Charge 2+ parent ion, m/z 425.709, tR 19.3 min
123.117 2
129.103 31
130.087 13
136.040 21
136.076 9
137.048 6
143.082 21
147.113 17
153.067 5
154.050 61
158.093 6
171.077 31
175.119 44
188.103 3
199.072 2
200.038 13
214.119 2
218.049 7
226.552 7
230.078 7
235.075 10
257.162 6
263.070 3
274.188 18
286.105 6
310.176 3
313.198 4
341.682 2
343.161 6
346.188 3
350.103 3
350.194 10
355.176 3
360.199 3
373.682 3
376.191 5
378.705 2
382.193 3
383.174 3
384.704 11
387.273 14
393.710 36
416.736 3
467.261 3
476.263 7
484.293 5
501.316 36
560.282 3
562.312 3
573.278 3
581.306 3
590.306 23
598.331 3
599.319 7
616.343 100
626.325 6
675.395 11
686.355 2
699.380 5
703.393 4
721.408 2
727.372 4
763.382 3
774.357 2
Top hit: SM[Oxidation]DNLVR (firm)
PTMs: oxidation on M2 | Molecular formula: C33H59N11O13S | Calculated monoisotopic mass: 849.4015 Da | Cleavages seen: 6 of 6 | From protein: Large ribosomal subunit protein bL19 (rplS, H9UBZ5) | Protein positions: 2-8
Ion assignments:
  175.119 y1
  274.188 y2
  387.273 y3
  501.316 y4
  616.343 y5
  763.382 y6
  382.193 y6²⁺
  235.075 b2
  350.103 b3
  158.093 y1-NH3
  257.162 y2-NH3
  484.293 y4-NH3
  598.331 y5-H2O
  599.319 y5-NH3
  699.380 y6-CH4SO
  350.194 y6-CH4SO²⁺
  373.682 y6-NH3²⁺
  171.077 b2-CH4SO
  286.105 b3-CH4SO
  393.710 precursor-CH4SO²⁺
  343.161 int. DNL

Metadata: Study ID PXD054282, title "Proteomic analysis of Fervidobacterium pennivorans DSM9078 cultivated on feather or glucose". Species: Fervidobacterium pennivorans DSM 9078. Recorded for this sample: strain: DSM 9078; genome: CP003260. Proteolysis: trypsin. Data acquired on Orbitrap Exploris 480.